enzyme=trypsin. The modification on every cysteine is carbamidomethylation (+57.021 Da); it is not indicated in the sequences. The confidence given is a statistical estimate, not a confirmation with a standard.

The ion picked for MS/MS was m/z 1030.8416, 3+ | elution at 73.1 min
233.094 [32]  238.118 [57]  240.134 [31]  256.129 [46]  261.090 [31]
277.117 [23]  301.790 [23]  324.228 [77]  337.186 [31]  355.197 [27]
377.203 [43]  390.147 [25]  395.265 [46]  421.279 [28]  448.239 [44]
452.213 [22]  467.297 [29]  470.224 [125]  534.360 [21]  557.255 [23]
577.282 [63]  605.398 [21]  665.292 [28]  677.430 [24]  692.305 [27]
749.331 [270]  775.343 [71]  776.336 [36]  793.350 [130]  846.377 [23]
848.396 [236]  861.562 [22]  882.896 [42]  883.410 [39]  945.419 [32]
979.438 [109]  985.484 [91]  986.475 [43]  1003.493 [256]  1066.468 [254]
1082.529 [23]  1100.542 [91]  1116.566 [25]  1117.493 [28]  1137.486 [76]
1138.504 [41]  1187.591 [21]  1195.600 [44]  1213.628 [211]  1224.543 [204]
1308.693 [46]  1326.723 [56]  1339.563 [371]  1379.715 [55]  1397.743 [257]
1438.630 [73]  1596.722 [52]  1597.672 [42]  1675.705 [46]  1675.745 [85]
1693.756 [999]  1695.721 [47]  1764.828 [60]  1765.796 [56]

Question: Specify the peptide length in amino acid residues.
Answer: 29 residues in total.

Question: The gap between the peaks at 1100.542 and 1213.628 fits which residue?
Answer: The residue matching the gap of 113.086 is leucine or isoleucine (L/I), residue mass 113.084.

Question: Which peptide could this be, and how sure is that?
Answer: {"EMFEKQPLPIIAPGTVDSASMVGDEATEK": 0.99}

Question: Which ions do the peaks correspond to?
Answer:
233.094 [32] [a2]  238.118 [57] [int(PGT-H2O)]  240.134 [31] [?]  256.129 [46] [int(PGT)]  261.090 [31] [b2]
277.117 [23] [int(FE)]  301.790 [23] [?]  324.228 [77] [int(LPI)]  337.186 [31] [?]  355.197 [27] [int(PGTV)]
377.203 [43] [y3]  390.147 [25] [b3-H2O]  395.265 [46] [int(PIIA)]  421.279 [28] [int(PLPI)]  448.239 [44] [y4]
452.213 [22] [?]  467.297 [29] [int(KQPL)]  470.224 [125] [int(PGTVD)]  534.360 [21] [?]  557.255 [23] [int(PGTVDS)]
577.282 [63] [y5]  605.398 [21] [int(PLPIIA)]  665.292 [28] [b5]  677.430 [24] [?]  692.305 [27] [y6]
749.331 [270] [y7]  775.343 [71] [b6-H2O]  776.336 [36] [b6-NH3]  793.350 [130] [b6]  846.377 [23] [?]
848.396 [236] [y8]  861.562 [22] [?]  882.896 [42] [y18(2+)]  883.410 [39] [?]  945.419 [32] [?]
979.438 [109] [y9]  985.484 [91] [b8-H2O]  986.475 [43] [b8-NH3]  1003.493 [256] [b8]  1066.468 [254] [y10]
1082.529 [23] [b9-H2O]  1100.542 [91] [b9]  1116.566 [25] [?]  1117.493 [28] [?]  1137.486 [76] [?]
1138.504 [41] [?]  1187.591 [21] [?]  1195.600 [44] [b10-H2O]  1213.628 [211] [b10]  1224.543 [204] [y12]
1308.693 [46] [b11-H2O]  1326.723 [56] [b11]  1339.563 [371] [y13]  1379.715 [55] [?]  1397.743 [257] [b12]
1438.630 [73] [y14]  1596.722 [52] [y16]  1597.672 [42] [?]  1675.705 [46] [?]  1675.745 [85] [y17-H2O]
1693.756 [999] [y17]  1695.721 [47] [?]  1764.828 [60] [?]  1765.796 [56] [?]

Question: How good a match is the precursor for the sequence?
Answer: By calculation the m/z is 1030.8385, which means an error of +3.0 ppm.

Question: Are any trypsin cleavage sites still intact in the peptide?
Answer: Cleavage did not occur after K5; the total is 1.